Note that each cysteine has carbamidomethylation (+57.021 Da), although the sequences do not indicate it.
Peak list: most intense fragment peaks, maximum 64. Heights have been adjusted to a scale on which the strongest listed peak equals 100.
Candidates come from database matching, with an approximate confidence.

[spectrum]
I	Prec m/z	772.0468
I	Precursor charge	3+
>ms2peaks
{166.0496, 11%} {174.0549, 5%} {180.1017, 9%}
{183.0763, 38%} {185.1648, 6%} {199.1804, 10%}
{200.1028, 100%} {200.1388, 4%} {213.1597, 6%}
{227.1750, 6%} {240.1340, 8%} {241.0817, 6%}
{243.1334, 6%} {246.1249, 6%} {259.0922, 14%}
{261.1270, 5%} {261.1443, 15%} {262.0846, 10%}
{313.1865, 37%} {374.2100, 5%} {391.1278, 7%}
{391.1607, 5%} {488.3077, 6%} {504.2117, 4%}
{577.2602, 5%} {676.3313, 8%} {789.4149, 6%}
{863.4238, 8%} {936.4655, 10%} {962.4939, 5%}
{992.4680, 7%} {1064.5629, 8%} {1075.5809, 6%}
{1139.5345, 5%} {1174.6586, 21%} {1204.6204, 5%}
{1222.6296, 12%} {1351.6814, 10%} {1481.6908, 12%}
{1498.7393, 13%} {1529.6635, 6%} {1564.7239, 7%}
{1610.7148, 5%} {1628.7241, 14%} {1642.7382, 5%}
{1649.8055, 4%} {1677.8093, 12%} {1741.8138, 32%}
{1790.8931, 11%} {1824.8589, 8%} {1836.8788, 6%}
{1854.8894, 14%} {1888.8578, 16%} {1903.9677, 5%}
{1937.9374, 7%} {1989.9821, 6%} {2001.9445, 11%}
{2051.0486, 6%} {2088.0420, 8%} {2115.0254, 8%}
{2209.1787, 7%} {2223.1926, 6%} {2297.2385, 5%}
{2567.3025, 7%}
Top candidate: AQLLM[Oxidation]NEFESAKGDFEKVLE
Match probability: 99%
Elemental formula: C102H160N24O35S; Theoretical neutral mass: 2313.1199 Da; Precursor error: -0.6 ppm; Bond coverage: 11 of 19; Protein match: Peptidyl-prolyl cis-trans isomerase FKBP5 (FKBP5, Q13451); Protein's organism: Homo sapiens; Order taken from the database: A1-Q2, N6-E7, S10-A11, G13-E16, K17-V18, L19-E20
Peak labels: b2-NH3 183.0763, int. VL-CO 185.1648, int. LL-CO 199.1804, b2 200.1028, int. AK 200.1388, int. VL 213.1597, int. LL 227.1750, y2-H2O 243.1334, int. LM[Oxidation] 261.1270, y2 261.1443, int. M[Oxidation]N 262.0846, b3 313.1865, int. LLM[Oxidation] 374.2100, int. M[Oxidation]NE 391.1278, int. NEF 391.1607, y4 488.3077, int. LM[Oxidation]NE 504.2117, y8 936.4655, y17-H2O(2+) 992.4680, y9 1064.5629, y11-H2O 1204.6204, y11 1222.6296, y12 1351.6814, y13 1498.7393, y15 1741.8138, y16-CH4SO 1824.8589, y16 1888.8578, y17-CH4SO 1937.9374, b18-CH4SO 1989.9821, y17 2001.9445, y18 2115.0254

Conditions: Sample: Homo sapiens. Conditions of this sample: strain: HEK 293T cells (expression host); material: purified recombinant Sgk3 protein; extract: GluC digest. The digestion used Glu-C. Instrument = Q Exactive. Note that fragments of known charge are reported as if singly charged.